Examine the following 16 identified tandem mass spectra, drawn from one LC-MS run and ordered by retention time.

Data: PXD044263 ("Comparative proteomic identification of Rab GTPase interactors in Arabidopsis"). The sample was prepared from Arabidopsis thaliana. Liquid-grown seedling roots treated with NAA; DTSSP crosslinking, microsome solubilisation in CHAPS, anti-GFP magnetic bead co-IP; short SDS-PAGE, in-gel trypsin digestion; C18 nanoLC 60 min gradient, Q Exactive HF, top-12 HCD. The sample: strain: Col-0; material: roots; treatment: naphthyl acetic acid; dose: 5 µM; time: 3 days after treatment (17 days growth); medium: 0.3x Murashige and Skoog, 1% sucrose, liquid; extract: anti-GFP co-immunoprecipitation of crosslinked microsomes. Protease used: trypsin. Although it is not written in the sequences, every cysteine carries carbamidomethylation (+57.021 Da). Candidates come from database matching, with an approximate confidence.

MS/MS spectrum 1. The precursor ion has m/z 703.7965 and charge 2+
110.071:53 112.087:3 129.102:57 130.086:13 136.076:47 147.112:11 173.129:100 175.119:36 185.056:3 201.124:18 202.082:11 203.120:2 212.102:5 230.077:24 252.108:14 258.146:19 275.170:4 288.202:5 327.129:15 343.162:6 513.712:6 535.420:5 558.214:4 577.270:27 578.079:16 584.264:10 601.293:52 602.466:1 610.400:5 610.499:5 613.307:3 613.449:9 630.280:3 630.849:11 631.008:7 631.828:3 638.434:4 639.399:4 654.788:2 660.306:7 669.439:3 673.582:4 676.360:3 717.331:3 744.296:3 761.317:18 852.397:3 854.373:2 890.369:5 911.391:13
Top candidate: SLDNSECPNDQK - firm
Annotated peaks: 129.102 is y1-H2O | 130.086 is y1-NH3 | 147.112 is y1 | 173.129 is a2 | 201.124 is b2 | 258.146 is y2-NH3 | 275.170 is y2 | 327.129 is internal PND | 343.162 is internal LDN | 584.264 is y5-NH3 | 601.293 is y5 | 744.296 is y6-NH3 | 761.317 is y6 | 890.369 is y7

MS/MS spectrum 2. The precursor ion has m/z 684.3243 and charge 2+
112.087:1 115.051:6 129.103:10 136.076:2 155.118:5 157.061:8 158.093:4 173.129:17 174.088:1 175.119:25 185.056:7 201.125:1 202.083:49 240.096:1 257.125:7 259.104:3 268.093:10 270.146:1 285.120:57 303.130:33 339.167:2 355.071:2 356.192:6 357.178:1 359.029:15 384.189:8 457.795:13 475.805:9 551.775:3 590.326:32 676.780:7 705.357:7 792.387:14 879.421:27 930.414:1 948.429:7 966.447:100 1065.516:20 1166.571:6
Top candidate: SNTVSSSDTNSLR - firm
Annotated peaks: 112.087 is imm. R-NH3 | 158.093 is y1-NH3 | 173.129 is internal TV-CO | 174.088 is a2 | 175.119 is y1 | 185.056 is b2-NH3 | 201.125 is internal TV | 202.083 is b2 | 285.120 is b3-H2O | 303.130 is b3 | 384.189 is b4-H2O | 590.326 is y5 | 705.357 is y6 | 792.387 is y7 | 879.421 is y8 | 948.429 is y9-H2O | 966.447 is y9 | 1065.516 is y10 | 1166.571 is y11

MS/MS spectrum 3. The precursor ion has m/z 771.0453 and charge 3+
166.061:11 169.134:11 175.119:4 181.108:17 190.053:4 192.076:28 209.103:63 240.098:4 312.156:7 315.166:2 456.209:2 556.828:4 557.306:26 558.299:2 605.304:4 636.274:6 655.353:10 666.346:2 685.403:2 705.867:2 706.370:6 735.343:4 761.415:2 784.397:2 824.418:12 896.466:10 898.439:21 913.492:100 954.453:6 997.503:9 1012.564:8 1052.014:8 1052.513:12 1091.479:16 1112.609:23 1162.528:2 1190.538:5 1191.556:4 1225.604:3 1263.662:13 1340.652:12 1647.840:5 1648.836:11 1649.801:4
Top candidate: AHPVDGSPATDGGHVPMKPSPTR - good
Annotated peaks: 175.119 is y1 | 181.108 is a2 | 209.103 is b2 | 312.156 is internal PVD | 456.209 is internal PVDGS | 557.306 is y5 | 685.403 is y6 | 824.418 is y16++ | 896.466 is y8-NH3 | 913.492 is y8 | 1012.564 is y9 | 1052.014 is y21++ | 1052.513 is y21++ iso1 | 1162.528 is b13 | 1263.662 is y12 | 1647.840 is y16
Probably co-isolated: AKDLDVNESGPPAAR (2+, m/z 770.39): 315.166 is b3 | 655.353 is y7 | 784.397 is y8 | 898.439 is y9 | 997.503 is y10 | 1340.652 is y13

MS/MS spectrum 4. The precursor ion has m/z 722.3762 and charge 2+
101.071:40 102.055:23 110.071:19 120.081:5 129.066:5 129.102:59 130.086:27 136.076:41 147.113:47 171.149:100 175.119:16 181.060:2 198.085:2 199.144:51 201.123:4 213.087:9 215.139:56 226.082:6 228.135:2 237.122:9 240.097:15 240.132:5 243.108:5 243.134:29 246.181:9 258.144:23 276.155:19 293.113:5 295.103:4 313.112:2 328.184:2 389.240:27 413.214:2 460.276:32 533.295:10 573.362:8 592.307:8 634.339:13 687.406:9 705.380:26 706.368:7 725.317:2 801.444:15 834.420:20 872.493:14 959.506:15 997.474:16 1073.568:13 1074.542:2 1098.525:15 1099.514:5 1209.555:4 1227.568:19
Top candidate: LEQNSANNLALEK - firm
Annotated peaks: 101.071 is imm. Q | 102.055 is imm. E | 129.102 is y1-H2O | 130.086 is y1-NH3 | 147.113 is y1 | 215.139 is a2 | 243.134 is b2 | 258.144 is y2-H2O | 276.155 is y2 | 389.240 is y3 | 413.214 is internal ANNL | 460.276 is y4 | 573.362 is y5 | 592.307 is y11-H2O++ | 687.406 is y6 | 801.444 is y7 | 872.493 is y8 | 959.506 is y9 | 1073.568 is y10

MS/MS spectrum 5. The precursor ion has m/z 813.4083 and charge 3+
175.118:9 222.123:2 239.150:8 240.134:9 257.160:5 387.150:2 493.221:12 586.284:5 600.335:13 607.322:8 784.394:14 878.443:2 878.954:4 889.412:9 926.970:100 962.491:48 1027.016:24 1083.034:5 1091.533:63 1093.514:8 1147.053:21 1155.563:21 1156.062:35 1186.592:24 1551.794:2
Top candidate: KQEEAPSTPQRPLSPLGEACSR - firm
Annotated peaks: 175.118 is y1 | 239.150 is b2-H2O | 240.134 is b2-NH3 | 257.160 is b2 | 387.150 is internal QEE | 493.221 is y4 | 586.284 is b5 | 784.394 is y14++ | 878.443 is y16++ | 889.412 is y8 | 926.970 is y17++ | 962.491 is y18++ | 1027.016 is y19++ | 1083.034 is y20-NH3++ | 1091.533 is y20++ | 1147.053 is y21-NH3++ | 1155.563 is y21++ | 1156.062 is y21++ iso1 | 1186.592 is y11

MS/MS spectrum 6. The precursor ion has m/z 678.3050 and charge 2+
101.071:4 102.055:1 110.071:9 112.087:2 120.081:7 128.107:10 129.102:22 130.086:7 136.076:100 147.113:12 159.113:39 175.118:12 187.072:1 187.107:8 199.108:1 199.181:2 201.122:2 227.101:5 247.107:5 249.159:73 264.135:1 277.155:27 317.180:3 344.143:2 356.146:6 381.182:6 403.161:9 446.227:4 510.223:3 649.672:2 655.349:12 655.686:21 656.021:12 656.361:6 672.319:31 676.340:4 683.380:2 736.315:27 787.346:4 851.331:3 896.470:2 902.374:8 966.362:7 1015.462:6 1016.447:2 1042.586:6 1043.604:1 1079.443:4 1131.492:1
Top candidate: LYIDDPEEM[Oxidation]SK - firm
Annotated peaks: 102.055 is imm. E | 129.102 is y1-H2O | 130.086 is y1-NH3 | 136.076 is imm. Y | 147.113 is y1 | 199.108 is internal PE-CO | 227.101 is internal PE | 249.159 is a2 | 277.155 is b2 | 317.180 is y3-CH4SO | 344.143 is internal IDD | 356.146 is internal PEE | 381.182 is y3 | 446.227 is y4-CH4SO | 510.223 is y4 | 672.319 is y6-CH4SO | 736.315 is y6 | 787.346 is y7-CH4SO | 851.331 is y7 | 902.374 is y8-CH4SO | 966.362 is y8 | 1015.462 is y9-CH4SO | 1079.443 is y9

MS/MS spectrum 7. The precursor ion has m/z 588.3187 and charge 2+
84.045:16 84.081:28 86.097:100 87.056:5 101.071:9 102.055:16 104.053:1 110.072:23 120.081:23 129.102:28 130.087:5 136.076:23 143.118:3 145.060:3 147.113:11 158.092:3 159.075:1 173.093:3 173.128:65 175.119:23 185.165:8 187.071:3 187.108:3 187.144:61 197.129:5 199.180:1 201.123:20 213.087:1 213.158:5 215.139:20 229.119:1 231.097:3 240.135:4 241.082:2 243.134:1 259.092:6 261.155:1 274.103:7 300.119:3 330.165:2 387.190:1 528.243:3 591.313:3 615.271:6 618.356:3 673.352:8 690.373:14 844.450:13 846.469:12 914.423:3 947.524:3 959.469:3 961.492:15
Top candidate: TLDGVVVESTR - firm
Annotated peaks: 84.045 is imm. E-H2O | 86.097 is imm. L/I | 102.055 is imm. E | 158.092 is y1-NH3 | 175.119 is y1 | 187.144 is a2 | 197.129 is b2-H2O | 201.123 is internal LD-CO | 215.139 is b2 | 229.119 is internal LD | 330.165 is b3 | 387.190 is b4 | 591.313 is y5 | 673.352 is y6-NH3 | 690.373 is y6 | 846.469 is y8 | 961.492 is y9

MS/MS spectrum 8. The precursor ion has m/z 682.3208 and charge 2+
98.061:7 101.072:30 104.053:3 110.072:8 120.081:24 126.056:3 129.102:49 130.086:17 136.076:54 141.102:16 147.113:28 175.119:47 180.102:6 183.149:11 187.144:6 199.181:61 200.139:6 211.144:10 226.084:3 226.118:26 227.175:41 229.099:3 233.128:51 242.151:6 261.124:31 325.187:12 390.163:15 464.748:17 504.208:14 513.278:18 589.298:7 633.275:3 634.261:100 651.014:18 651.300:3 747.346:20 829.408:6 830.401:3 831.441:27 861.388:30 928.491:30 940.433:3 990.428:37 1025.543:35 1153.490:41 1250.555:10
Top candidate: IPYENLPSCDR - firm
Annotated peaks: 136.076 is imm. Y | 175.119 is y1 | 183.149 is a2 | 211.144 is b2 | 325.187 is internal NLP | 390.163 is internal PYE | 504.208 is internal PYEN | 634.261 is y5 | 747.346 is y6 | 861.388 is y7 | 990.428 is y8 | 1153.490 is y9 | 1250.555 is y10

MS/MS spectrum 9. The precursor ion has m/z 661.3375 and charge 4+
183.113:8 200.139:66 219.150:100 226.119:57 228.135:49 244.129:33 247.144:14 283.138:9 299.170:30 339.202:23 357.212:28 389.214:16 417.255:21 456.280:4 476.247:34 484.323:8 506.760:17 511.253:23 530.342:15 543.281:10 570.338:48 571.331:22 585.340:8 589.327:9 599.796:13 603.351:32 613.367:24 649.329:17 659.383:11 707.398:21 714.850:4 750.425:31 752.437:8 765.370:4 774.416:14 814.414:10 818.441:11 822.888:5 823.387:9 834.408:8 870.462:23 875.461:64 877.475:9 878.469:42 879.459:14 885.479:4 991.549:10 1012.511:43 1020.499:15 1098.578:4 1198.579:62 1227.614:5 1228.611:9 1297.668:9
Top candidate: FVDKLPQGLDTMVGEHGTQLSGGQK - firm
Annotated peaks: 219.150 is a2 | 226.119 is internal PQ | 244.129 is internal DK | 247.144 is b2 | 283.138 is internal PQG | 339.202 is internal LPQ | 357.212 is internal DKL | 389.214 is y4 | 456.280 is internal VDKL | 476.247 is y5 | 506.760 is y10++ | 511.253 is internal PQGLD | 585.340 is b5-H2O | 589.327 is y6 | 599.796 is y12++ | 603.351 is b5 | 649.329 is y13++ | 714.850 is y14++ | 765.370 is y15++ | 818.441 is y8 | 822.888 is y16++ | 823.387 is y16++ iso1 | 875.461 is y9 | 885.479 is b8 | 1012.511 is y10 | 1020.499 is y20++ | 1198.579 is y12 | 1297.668 is y13
Probably co-isolated: NIAIGGVQEEVYHPNALR (3+, m/z 660.68): 228.135 is b2 | 299.170 is b3 | 570.338 is y5 | 707.398 is y6 | 870.462 is y7 | 1098.578 is y9 | 1227.614 is y10

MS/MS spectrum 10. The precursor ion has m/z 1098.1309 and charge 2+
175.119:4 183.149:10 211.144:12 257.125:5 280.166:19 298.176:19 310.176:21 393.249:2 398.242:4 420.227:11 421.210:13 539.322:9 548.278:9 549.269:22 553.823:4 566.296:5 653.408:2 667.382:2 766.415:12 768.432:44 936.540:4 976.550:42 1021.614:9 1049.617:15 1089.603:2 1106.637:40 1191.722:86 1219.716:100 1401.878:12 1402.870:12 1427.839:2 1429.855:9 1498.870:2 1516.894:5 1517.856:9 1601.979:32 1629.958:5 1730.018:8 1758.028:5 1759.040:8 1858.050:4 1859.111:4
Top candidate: VLNAVRDPAIGIPLSIQQYK - firm
Annotated peaks: 183.149 is internal IP-CO | 211.144 is internal IP | 257.125 is internal QQ | 280.166 is internal PLS-H2O | 298.176 is internal PLS | 310.176 is y2 | 398.242 is b4 | 420.227 is y3-H2O | 421.210 is y3-NH3 | 539.322 is internal PLSIQ | 549.269 is y4-NH3 | 553.823 is b11++ | 566.296 is y4 | 653.408 is b6 | 667.382 is internal PLSIQQ | 766.415 is y6 | 768.432 is b7 | 936.540 is b9 | 976.550 is y8 | 1021.614 is a10 | 1049.617 is b10 | 1106.637 is b11 | 1191.722 is a12 | 1219.716 is b12 | 1427.839 is y13 | 1429.855 is b14 | 1498.870 is b15-H2O | 1516.894 is b15 | 1601.979 is a16 | 1629.958 is b16 | 1758.028 is b17 | 1759.040 is b17 iso1

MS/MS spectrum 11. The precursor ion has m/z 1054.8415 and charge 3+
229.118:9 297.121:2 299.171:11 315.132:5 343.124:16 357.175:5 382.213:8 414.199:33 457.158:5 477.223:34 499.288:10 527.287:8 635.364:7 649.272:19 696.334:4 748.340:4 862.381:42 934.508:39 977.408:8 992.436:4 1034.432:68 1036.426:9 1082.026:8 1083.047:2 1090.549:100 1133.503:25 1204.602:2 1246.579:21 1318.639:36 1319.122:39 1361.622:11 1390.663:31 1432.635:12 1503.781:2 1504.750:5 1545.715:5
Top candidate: VEQGIPEDDPRNPAVIADLVGDNVGDCAAR - firm
Annotated peaks: 229.118 is b2 | 297.121 is internal EQG-H2O | 299.171 is internal QGI | 315.132 is internal EQG | 357.175 is b3 | 414.199 is b4 | 457.158 is internal PEDD | 477.223 is y4 | 499.288 is a5 | 527.287 is b5 | 635.364 is internal PRNPAV | 649.272 is y6 | 748.340 is y7 | 862.381 is y8 | 977.408 is y9 | 1034.432 is y10 | 1082.026 is y21-NH3++ | 1090.549 is y21++ | 1133.503 is y11 | 1246.579 is y12 | 1318.639 is y25++ | 1361.622 is y13 | 1432.635 is y14 | 1545.715 is y15

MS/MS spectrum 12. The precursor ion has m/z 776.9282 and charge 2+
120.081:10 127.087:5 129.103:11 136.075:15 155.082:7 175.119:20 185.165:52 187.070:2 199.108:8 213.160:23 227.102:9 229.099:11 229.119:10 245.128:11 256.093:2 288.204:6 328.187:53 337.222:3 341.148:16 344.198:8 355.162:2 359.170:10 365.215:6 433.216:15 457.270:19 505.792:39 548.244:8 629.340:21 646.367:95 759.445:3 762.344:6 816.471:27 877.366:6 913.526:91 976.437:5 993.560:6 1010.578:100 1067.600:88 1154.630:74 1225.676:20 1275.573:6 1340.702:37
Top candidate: VLDASGPPGLPNFLR - firm
Annotated peaks: 120.081 is imm. F | 127.087 is internal GP-CO | 155.082 is internal GP | 175.119 is y1 | 185.165 is a2 | 187.070 is internal DA | 213.160 is b2 | 229.119 is internal LD | 288.204 is y2 | 328.187 is b3 | 359.170 is internal PNF | 365.215 is internal PPGL | 457.270 is y8++ | 505.792 is y9++ | 629.340 is y5-NH3 | 646.367 is y5 | 759.445 is y6 | 816.471 is y7 | 913.526 is y8 | 993.560 is y9-NH3 | 1010.578 is y9 | 1067.600 is y10 | 1154.630 is y11 | 1225.676 is y12 | 1340.702 is y13

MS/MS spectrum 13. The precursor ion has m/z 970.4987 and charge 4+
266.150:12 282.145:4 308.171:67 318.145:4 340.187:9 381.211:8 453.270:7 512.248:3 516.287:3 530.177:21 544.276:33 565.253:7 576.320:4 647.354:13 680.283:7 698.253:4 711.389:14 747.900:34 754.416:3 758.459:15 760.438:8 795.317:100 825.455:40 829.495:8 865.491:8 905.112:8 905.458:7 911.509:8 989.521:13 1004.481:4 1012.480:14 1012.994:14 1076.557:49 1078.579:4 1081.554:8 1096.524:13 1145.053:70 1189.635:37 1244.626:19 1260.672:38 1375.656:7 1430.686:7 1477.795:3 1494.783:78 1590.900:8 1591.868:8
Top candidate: VHAPEIIVDKDIFLPPAPSDDDPHALSCAGGVVLASR - good
Annotated peaks: 266.150 is internal PPA | 308.171 is b3 | 340.187 is internal PEI | 453.270 is internal PEII | 530.177 is internal PSDDD | 647.354 is b6 | 747.900 is y15++ | 758.459 is y8 | 760.438 is b7 | 829.495 is y9 | 989.521 is y10 | 1012.480 is y20++ | 1076.557 is y11 | 1096.524 is y22++ | 1145.053 is y23++ | 1189.635 is y12 | 1260.672 is y13 | 1477.795 is b13 | 1494.783 is y15 | 1590.900 is b14

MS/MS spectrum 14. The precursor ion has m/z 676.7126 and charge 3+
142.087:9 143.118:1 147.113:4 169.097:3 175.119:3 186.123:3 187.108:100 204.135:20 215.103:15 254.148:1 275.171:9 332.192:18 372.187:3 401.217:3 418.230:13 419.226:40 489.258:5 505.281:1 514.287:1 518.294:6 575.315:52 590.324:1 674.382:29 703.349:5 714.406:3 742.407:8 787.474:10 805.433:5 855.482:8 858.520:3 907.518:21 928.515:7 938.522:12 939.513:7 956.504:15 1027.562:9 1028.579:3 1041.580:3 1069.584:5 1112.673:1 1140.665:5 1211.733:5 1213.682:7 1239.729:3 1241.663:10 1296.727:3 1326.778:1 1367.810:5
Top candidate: DVGGAFRPGVLTALVGVSGAGK - firm
Annotated peaks: 147.113 is y1 | 186.123 is y2-H2O | 187.108 is a2 | 204.135 is y2 | 215.103 is b2 | 254.148 is internal PGV | 275.171 is y3 | 332.192 is y4 | 401.217 is y5-H2O | 419.226 is y5 | 518.294 is y6 | 575.315 is y7 | 674.382 is y8 | 703.349 is b7 | 787.474 is y9 | 907.518 is y20++ | 956.504 is b10 | 1041.580 is a11 | 1069.584 is b11 | 1241.663 is b13

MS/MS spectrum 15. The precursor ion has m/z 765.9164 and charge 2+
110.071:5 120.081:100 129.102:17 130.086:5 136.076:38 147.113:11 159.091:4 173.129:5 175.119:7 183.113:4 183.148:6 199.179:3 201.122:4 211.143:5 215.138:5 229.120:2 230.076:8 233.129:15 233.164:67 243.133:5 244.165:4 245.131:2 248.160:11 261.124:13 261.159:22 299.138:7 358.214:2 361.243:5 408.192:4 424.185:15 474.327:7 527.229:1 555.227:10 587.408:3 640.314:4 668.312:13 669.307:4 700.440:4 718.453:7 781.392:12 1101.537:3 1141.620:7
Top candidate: FLEPYYMLLITK - firm
Annotated peaks: 120.081 is imm. F | 129.102 is y1-H2O | 130.086 is y1-NH3 | 136.076 is imm. Y | 147.113 is y1 | 215.138 is internal IT | 233.129 is internal PY-CO | 233.164 is a2 | 243.133 is internal LE | 245.131 is internal ML | 248.160 is y2 | 261.124 is internal PY | 261.159 is b2 | 358.214 is internal MLL | 361.243 is y3 | 408.192 is internal YML | 424.185 is internal PYY | 474.327 is y4 | 555.227 is internal PYYM | 587.408 is y5 | 668.312 is internal PYYML | 700.440 is y6-H2O | 718.453 is y6 | 781.392 is internal PYYMLL | 1141.620 is y9

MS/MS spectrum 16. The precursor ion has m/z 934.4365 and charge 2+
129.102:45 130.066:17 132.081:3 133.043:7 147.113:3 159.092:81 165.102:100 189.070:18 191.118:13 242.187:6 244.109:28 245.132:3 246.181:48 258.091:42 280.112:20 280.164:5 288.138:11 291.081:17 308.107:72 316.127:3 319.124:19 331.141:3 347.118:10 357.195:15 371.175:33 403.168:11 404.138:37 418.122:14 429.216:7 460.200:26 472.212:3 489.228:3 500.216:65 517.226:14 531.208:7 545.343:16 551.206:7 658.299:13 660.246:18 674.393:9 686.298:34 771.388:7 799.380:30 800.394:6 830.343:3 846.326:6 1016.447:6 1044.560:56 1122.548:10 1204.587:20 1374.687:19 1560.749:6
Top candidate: FCWGLCPCLEWLKV - firm
Annotated peaks: 133.043 is imm. C(cam) | 159.092 is imm. W | 246.181 is y2 | 280.112 is a2 | 308.107 is b2 | 331.141 is internal GLC | 357.195 is internal WGL | 371.175 is internal LCP | 404.138 is internal CWG | 418.122 is internal CPC | 429.216 is internal LEW | 500.216 is internal PCLE | 517.226 is internal CWGL | 531.208 is internal LCPC | 545.343 is y4 | 551.206 is b4 | 674.393 is y5 | 686.298 is internal PCLEW | 799.380 is internal PCLEWL | 1044.560 is y8 | 1204.587 is y9 | 1374.687 is y11 | 1560.749 is y12